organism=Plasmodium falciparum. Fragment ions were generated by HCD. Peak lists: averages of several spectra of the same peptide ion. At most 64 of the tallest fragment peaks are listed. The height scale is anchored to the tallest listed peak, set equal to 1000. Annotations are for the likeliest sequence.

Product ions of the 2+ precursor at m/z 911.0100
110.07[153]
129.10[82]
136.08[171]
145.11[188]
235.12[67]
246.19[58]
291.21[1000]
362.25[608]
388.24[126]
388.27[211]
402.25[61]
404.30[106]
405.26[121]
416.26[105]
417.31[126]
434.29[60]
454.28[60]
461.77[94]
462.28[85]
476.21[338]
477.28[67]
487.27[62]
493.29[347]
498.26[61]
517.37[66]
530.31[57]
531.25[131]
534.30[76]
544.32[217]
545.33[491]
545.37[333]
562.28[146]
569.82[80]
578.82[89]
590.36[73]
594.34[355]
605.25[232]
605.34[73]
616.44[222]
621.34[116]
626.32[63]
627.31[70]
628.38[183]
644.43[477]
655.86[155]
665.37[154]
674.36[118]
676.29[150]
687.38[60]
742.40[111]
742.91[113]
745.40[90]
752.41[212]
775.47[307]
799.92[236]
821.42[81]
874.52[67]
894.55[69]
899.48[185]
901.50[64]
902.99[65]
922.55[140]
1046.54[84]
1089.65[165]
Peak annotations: 291.21: y1 | 362.25: y2 | 493.29: y3 | 594.34: y4 | 665.37: y5 | 752.41: y6 | 899.48: y7 | 1046.54: y8 | 417.31: b1 | 545.37: b2 | 644.43: b3 | 775.47: b4 | 922.55: b5 | 578.82: b7^2 | 569.82: b7-H2O^2 | 605.34: b8-H2O^2 | 655.86: b9-H2O^2 | 517.37: a2 | 616.44: a3 | 894.55: a5 | 145.11: whole tag
Shortlist:
1) [+144.1021]-K[+144.1021]QVMFFSATMAK[+144.1021]	high, 99%
Chemical formula: C75[13C]9H137N18[15N]3O19S2; Calculated mass: 1820.0054 Da; Share of listed intensity explained: 50%; Backbone bonds with an ion: 11 of 11; Order not shown by the fragments: none